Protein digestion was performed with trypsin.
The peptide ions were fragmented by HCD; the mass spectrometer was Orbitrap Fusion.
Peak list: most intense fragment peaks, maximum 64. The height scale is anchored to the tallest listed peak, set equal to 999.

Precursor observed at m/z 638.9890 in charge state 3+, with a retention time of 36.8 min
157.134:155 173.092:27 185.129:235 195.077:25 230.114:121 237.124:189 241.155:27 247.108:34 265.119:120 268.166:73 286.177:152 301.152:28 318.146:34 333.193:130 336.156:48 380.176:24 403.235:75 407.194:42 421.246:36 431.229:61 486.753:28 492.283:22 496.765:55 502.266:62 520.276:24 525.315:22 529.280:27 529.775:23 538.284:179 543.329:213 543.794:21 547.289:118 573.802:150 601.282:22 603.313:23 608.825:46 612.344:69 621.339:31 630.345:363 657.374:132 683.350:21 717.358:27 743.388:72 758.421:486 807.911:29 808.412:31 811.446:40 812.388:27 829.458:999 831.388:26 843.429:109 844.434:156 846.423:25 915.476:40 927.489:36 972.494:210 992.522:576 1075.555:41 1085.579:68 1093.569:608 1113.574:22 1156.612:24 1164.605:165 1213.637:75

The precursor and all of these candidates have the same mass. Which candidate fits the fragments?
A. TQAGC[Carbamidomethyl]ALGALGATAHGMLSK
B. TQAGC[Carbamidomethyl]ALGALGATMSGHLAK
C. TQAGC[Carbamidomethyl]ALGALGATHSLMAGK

B, i.e. TQAGC[Carbamidomethyl]ALGALGATMSGHLAK. b and y ions matched to peaks: 12 for A, 14 for B and 12 for C.

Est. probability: 99%
Assigned peaks: b2+ (230.114) | b3+ (301.152) | y10++ (486.753) | y5+ (525.315) | y6+ (612.344) | y7+ (743.388) | y17++ (807.911) | y17++ 13C (808.412) | y18++ (843.429) | y8+ (844.434) | y9+ (915.476) | y10+ (972.494) | y11+ (1085.579) | y12+ (1156.612) | y13+ (1213.637)